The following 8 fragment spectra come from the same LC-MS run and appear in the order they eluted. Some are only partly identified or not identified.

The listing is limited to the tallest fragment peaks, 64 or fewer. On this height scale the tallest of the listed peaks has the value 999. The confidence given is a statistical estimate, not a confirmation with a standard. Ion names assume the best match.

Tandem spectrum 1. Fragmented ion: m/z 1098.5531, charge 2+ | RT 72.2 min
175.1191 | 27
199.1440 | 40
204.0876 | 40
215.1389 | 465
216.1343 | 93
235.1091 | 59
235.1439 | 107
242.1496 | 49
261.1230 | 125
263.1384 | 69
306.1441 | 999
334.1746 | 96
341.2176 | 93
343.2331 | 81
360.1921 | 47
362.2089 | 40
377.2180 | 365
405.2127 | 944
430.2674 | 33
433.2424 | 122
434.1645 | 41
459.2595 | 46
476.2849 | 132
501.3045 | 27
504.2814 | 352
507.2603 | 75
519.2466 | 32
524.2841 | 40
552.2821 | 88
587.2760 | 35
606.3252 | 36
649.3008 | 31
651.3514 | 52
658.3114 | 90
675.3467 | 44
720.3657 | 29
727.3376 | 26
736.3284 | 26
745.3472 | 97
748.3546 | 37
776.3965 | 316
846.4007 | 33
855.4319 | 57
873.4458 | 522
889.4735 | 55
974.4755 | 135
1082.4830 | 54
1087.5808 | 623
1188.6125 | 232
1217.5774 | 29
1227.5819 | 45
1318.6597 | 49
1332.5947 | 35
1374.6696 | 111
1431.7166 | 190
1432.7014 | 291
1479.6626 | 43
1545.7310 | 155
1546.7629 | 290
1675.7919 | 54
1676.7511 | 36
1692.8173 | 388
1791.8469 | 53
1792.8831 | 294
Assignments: 215.1389 y2+ +PV, 343.2331 y3+ +K, 430.2674 y4+ +S, 501.3045 y5+ +A, 776.3965 y7+ +GW(+31.99), 889.4735 y8+ +L, 1087.5808 y10+ +PT, 1188.6125 y11+ +T, 1374.6696 y13+ +GE, 1431.7166 y14+ +G, 1545.7310 y15+ +N, 1692.8173 y16+ +F, 306.1441 b3+ +AAY, 405.2127 b4+ +V, 504.2814 b5+ +V, 651.3514 b6+ +F, 1675.7919 y16-NH3+, 748.3546 b7-NH3+, 377.2180 a4+, 476.2849 a5+, 199.1440 int VV, 216.1343 int SK, 235.1091 int AY, 235.1439 int YV-CO, 263.1384 int YV, 334.1746 int AYV, 362.2089 int YVV, 433.2424 int AYVV, 434.1645 int GW(+31.99)AS
Candidate sequences:
1. AAYVVFNGGETPTLGW(+31.99)ASKPV	90%
Precursor mass error: +0.8 ppm
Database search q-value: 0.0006
Protein: Putative aspartyl protease (etp, Q870M3)
Measured neutral mass: 2195.092 Da

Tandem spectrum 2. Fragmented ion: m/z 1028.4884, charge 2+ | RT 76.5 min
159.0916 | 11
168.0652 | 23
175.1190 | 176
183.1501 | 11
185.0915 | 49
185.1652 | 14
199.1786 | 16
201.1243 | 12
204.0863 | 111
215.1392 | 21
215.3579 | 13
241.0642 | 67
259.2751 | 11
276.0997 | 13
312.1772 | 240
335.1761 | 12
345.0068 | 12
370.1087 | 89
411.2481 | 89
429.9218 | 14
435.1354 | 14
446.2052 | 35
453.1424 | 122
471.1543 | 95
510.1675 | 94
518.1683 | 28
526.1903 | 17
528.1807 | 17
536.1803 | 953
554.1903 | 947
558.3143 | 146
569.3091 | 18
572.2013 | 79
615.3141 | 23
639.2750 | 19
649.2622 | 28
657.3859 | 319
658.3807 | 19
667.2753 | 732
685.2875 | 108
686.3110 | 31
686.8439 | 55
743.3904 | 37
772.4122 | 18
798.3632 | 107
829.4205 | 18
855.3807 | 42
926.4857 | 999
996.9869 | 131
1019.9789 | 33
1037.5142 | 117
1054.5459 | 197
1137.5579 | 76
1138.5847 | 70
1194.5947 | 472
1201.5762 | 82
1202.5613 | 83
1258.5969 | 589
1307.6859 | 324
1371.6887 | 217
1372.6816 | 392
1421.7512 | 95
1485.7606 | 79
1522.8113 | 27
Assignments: 175.1190 y1+ +R, 312.1772 y2+ +H, 411.2481 y3+ +V, 558.3143 y4+ +F, 657.3859 y5+ +V, 772.4122 y6+ +D, 829.4205 y7+ +G, 926.4857 y8+ +P, 1054.5459 y9+ +Q, 1201.5762 y10+ +M(+15.99), 1258.5969 y11+ +G, 1371.6887 y12+ +L, 241.0642 b2+ +C(+39.99)P, 370.1087 b3+ +E, 471.1543 b4+ +T, 572.2013 b5+ +T, 685.2875 b6+ +I, 798.3632 b7+ +L, 855.3807 b8+ +G, 1037.5142 y9-NH3+, 1194.5947 y11-CH4SO+, 1307.6859 y12-CH4SO+, 453.1424 b4-H2O+, 554.1903 b5-H2O+, 667.2753 b6-H2O+, 1019.9789 prec-NH3++, 215.1392 int TI, 276.0997 int M(+15.99)Q, 446.2052 int LGM(+15.99)Q, 615.3141 int PGDVFV
Candidate sequences:
1. C(+39.99)PETTILGM(+15.99)QPGDVFVHR	75%
Measured neutral mass: 2054.962 Da

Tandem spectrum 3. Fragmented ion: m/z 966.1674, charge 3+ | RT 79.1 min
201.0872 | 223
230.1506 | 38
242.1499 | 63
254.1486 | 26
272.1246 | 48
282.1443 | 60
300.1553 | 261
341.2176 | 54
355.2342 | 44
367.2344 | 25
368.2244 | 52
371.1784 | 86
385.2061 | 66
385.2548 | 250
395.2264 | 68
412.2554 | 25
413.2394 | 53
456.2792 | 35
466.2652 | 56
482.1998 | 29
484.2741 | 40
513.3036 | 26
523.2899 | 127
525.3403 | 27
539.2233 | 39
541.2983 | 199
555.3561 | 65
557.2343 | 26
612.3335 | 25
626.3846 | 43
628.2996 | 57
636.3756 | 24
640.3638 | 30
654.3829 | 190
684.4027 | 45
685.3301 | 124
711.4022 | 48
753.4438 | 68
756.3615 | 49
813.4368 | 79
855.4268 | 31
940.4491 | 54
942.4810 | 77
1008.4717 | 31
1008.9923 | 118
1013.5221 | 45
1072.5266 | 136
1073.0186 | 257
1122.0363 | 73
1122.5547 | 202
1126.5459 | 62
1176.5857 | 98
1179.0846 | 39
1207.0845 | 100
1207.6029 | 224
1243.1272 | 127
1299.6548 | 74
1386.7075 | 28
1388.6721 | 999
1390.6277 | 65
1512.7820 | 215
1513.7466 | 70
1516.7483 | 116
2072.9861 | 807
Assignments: 385.2548 y3+ +PLR, 555.3561 y5+ +AV, 684.4027 y6+ +E, 813.4368 y7+ +E, 942.4810 y8+ +E, 1013.5221 y9+ +A, 1176.5857 y10+ +Y, 1388.6721 y12+ +PD, 1516.7483 y13+ +K, 1008.4717 y18++, 2072.9861 y19+ +G, 1072.5266 y20++ +A, 1122.0363 y21++ +V, 201.0872 b2+ +EA, 300.1553 b3+ +V, 413.2394 b4+ +L, 484.2741 b5+ +A, 541.2983 b6+ +G, 654.3829 b7+ +L, 753.4438 b8+ +V, 1207.0845 b24++, 368.2244 y3-NH3+, 282.1443 b3-H2O+, 395.2264 b4-H2O+, 466.2652 b5-H2O+, 523.2899 b6-H2O+, 636.3756 b7-H2O+, 456.2792 a5+, 513.3036 a6+, 626.3846 a7+, 230.1506 int TK, 242.1499 int LAG, 341.2176 int VLAG, 355.2342 int AVLA
Candidate sequences:
1. EAVLAGLVAGPD(-18.01)GFTKPDYAEEEAVPLR	70%
2. EAVLAGLVAGPDGFT(-18.01)KPDYAEEEAVPLR	15%
Same sequence; the site is what is uncertain.
Protein: Fe-S cluster assembly protein DRE2 (SMACR_05572, A0A8S8ZBV5)
Measured neutral mass: 2895.480 Da

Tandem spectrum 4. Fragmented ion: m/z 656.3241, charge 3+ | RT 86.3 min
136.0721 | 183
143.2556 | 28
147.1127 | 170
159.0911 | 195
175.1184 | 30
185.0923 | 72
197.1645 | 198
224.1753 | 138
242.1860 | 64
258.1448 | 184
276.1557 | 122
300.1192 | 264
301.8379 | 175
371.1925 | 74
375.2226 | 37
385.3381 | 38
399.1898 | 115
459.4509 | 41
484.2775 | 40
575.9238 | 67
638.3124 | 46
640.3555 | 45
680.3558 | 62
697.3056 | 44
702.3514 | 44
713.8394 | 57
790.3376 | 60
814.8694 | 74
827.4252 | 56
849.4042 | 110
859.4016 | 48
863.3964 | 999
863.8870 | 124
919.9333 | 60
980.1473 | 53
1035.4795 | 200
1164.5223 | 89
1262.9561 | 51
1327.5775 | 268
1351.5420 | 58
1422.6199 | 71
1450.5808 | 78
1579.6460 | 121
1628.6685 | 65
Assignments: 147.1127 y1+ +K, 276.1557 y2+ +E, 375.2226 y3+ +V, 680.3558 y6+ +SFA, 827.4252 y7+ +F, 1164.5223 y9+ +E(+21.98)W, 1327.5775 y10+ +Y, 713.8394 y11++ +V, 814.8694 y13++ +SD, 863.3964 y14++ +P, 919.9333 y15++ +L, 242.1860 b2+ +KL, 640.3555 b6+, 258.1448 y2-H2O+, 224.1753 b2-H2O+, 185.0923 int PS, 300.1192 int PSD, 399.1898 int PSDV, 159.0911 immonium W
Candidate sequences:
1. KLPSDVYEWFSFAVEK plus a sodium ion in place of a proton (+21.982 Da), site not determined	90%
Protein: 5-methyltetrahydropteroyltriglutamate--homocysteine S-methyltransferase (SMACR_05345, A0A8S8ZWH3)
Measured neutral mass: 1965.950 Da

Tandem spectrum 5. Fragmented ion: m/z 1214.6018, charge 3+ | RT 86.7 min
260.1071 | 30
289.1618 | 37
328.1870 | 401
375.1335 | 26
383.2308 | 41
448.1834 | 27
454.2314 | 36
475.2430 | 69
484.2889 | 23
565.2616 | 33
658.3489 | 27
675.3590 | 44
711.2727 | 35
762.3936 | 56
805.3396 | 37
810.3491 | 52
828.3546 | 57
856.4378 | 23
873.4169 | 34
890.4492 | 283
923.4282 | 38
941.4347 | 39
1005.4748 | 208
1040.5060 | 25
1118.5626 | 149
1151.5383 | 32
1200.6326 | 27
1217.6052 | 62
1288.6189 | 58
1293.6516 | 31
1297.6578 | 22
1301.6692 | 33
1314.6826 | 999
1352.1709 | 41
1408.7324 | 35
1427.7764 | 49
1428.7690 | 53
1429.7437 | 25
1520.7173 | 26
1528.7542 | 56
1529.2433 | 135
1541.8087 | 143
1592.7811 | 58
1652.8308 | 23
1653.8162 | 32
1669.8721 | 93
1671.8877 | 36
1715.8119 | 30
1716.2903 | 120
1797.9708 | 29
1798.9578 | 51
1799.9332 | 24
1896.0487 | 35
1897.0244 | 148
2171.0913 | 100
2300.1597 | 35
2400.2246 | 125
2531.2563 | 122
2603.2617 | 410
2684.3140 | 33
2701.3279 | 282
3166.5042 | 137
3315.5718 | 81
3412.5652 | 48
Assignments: 289.1618 y2+ +NR, 475.2430 y3+ +W, 675.3590 y5+ +SL, 762.3936 y6+ +S, 890.4492 y7+ +Q, 1005.4748 y8+ +D, 1118.5626 y9+ +I, 1314.6826 y11+ +PV, 1427.7764 y12+ +L, 1541.8087 y13+ +N, 1669.8721 y14+ +Q, 1797.9708 y15+ +K, 1897.0244 y16+ +V, 2400.2246 y21+, 2531.2563 y22+ +M, 1301.6692 y23++ +A, 2701.3279 y24+ +V, 328.1870 b3+ +VLD, 828.3546 b8+, 941.4347 b9+ +I, 1040.5060 b10+ +V, 873.4169 y7-NH3+, 1297.6578 y11-NH3+, 1652.8308 y14-NH3+, 2684.3140 y24-NH3+, 810.3491 b8-H2O+, 923.4282 b9-H2O+, 260.1071 int MQ, 375.1335 int DMQ, 484.2889 int KQNL, 1428.7690 y12+ 13C
Candidate sequences:
1. VLDMQD(-18.01)GSIVAMTETGDVKQNLPVIDQSSLWNR	70%
2. VLDMQDGS(-18.01)IVAMTETGDVKQNLPVIDQSSLWNR	15%
Same sequence; the site is what is uncertain.
Protein: Translation elongation factor IF5A C-terminal domain-containing protein (SMACR_01601, A0A8S8ZZ67)
Measured neutral mass: 3640.784 Da

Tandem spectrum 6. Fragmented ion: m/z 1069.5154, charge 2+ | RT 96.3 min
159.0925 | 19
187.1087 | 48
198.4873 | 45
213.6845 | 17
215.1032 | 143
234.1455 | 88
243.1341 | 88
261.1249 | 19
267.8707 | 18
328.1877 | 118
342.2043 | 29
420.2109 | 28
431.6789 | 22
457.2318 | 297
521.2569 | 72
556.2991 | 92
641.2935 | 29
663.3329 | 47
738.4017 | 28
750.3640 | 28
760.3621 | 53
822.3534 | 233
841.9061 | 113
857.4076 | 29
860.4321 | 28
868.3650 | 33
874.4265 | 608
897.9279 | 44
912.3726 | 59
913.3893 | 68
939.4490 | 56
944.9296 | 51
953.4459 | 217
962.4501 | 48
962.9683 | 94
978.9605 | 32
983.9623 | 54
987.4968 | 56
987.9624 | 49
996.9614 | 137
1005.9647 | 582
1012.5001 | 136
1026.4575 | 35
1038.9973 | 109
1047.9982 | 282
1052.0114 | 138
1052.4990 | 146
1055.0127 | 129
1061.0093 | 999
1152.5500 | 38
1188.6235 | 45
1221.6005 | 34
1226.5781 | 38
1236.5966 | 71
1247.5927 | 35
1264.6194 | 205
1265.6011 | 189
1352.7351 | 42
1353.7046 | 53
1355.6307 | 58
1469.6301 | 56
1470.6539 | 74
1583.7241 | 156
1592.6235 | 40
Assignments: 234.1455 y2+ +SK, 420.2109 y4+ +GE, 521.2569 y5+ +T, 663.3329 y7+ +AA, 874.4265 y9+ +PN, 215.1032 b2+ +DV, 328.1877 b3+ +L, 457.2318 b4+ +E, 556.2991 b5+ +V, 822.3534 b7+ +LD(+37.96), 1264.6194 b11+, 857.4076 y9-NH3+, 187.1087 a2+, 1061.0093 prec-NH3++, 243.1341 int LE, 342.2043 int VLE
Candidate sequences:
1. DVLEVLDESLIPNAATGESK plus a potassium ion in place of a proton (+37.956 Da), site not determined	90%
Protein: 14-3-3 domain-containing protein (SMACR_04577, A0A8S9A2I6)
Measured neutral mass: 2137.016 Da

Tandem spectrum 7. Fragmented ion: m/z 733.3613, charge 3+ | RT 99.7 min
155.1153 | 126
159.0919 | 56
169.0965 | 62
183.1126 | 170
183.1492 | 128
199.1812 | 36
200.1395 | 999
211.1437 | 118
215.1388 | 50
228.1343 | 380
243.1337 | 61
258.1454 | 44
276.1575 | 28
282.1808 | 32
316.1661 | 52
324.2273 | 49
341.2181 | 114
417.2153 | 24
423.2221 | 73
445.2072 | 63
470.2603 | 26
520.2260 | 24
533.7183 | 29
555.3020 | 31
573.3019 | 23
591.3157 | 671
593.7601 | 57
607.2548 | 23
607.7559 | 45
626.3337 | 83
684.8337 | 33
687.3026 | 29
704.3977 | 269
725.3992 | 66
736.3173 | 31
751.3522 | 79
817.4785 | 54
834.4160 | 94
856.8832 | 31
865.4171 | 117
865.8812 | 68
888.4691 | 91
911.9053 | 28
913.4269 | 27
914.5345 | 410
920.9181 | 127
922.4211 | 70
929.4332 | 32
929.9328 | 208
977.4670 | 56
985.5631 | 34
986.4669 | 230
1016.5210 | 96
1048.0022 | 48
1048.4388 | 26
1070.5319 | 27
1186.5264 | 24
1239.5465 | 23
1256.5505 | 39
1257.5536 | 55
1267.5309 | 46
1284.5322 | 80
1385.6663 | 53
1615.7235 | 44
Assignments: 276.1575 y2+ +EK, 423.2221 y3+ +F, 591.3157 y5+ +PA, 704.3977 y6+ +L, 817.4785 y7+ +I, 914.5345 y8+ +P, 985.5631 y9+ +A, 1615.7235 y14+, 929.4332 y16++ +EL, 228.1343 b2+ +NL, 341.2181 b3+ +I, 470.2603 b4+ +E, 736.3173 b6+ +LD(+37.95), 1284.5322 b11+, 258.1454 y2-H2O+, 573.3019 y5-H2O+, 920.9181 y16-NH3++, 977.4670 y17-NH3++, 1048.4388 b9-H2O+, 1267.5309 b11-NH3+, 200.1395 a2+, 1256.5505 a11+, 169.0965 int AP, 183.1492 int PI-CO, 211.1437 int PI, 215.1388 int IE-CO, 243.1337 int IE, 282.1808 int API, 316.1661 int FAP, 324.2273 int PIL, 445.2072 int PAFE, 1257.5536 a11+ 13C
Candidate sequences:
1. NLIELDDQSFAPILPAFEK plus a calcium ion in place of two protons (+37.947 Da), site not determined	90%
Protein: Amidase domain-containing protein (SMACR_00502, A0A8S9A442)
Measured neutral mass: 2197.062 Da

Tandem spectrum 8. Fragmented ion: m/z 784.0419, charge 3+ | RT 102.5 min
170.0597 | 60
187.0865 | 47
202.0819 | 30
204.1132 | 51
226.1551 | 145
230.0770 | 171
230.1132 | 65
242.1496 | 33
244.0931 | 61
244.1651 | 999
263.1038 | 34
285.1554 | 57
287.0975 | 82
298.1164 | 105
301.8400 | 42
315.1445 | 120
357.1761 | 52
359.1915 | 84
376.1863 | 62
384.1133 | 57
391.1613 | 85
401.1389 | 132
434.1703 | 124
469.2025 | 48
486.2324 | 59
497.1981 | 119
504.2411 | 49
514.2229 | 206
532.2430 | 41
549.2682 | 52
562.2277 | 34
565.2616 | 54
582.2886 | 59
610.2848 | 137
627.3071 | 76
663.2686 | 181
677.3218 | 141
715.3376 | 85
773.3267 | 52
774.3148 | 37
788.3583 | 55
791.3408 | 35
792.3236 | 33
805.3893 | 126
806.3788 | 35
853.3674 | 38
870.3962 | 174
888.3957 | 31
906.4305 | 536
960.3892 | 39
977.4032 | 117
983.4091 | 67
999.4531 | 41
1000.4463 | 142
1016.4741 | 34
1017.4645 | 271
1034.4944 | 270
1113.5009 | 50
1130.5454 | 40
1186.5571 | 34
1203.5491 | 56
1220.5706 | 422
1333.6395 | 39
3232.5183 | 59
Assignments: 244.1651 y2+ +PK, 359.1915 y3+ +D, 549.2682 y4+ +W(+3.99), 677.3218 y5+ +Q, 805.3893 y6+ +Q, 906.4305 y7+ +T, 1034.4944 y8+ +Q, 1220.5706 y9+ +W, 1333.6395 y10+ +I, 230.0770 b2+ +ND, 287.0975 b3+ +G, 401.1389 b4+ +N, 514.2229 b5+ +L, 627.3071 b6+ +L, 870.3962 b8+ +QD, 1017.4645 b9+ +F, 1130.5454 b10+ +I, 226.1551 y2-H2O+, 532.2430 y4-NH3+, 788.3583 y6-NH3+, 1016.4741 y8-H2O+, 1203.5491 y9-NH3+, 384.1133 b4-NH3+, 497.1981 b5-NH3+, 610.2848 b6-NH3+, 853.3674 b8-NH3+, 999.4531 b9-H2O+, 1000.4463 b9-NH3+, 1113.5009 b10-NH3+, 202.0819 a2+, 486.2324 a5+, 230.1132 int QT, 242.1496 int LQ, 244.0931 int QD, 263.1038 int DF, 285.1554 int GNL, 315.1445 int WQ, 357.1761 int LQD, 376.1863 int DFI, 391.1613 int QDF, 504.2411 int LQDF, 562.2277 int QQW(+3.99)D
Candidate sequences:
1. NDGNLLQDFIWQTQQW(+3.99)DPK	90%
Precursor mass error: +0.6 ppm
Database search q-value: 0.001
Protein: DNA ligase (SMACR_00082, A0A8S8ZKB7)
Measured neutral mass: 2349.104 Da

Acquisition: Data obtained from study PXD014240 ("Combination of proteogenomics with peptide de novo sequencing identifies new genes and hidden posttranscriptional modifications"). Organism of origin: Sordaria macrospora. Conditions of this sample: strain: R19027 (wild type); genotype: wild type; genome: PRJNA391581; material: mycelium; time: 7 days; medium: BMM liquid medium; method: trypsin digestion, pH 8. Digested with trypsin.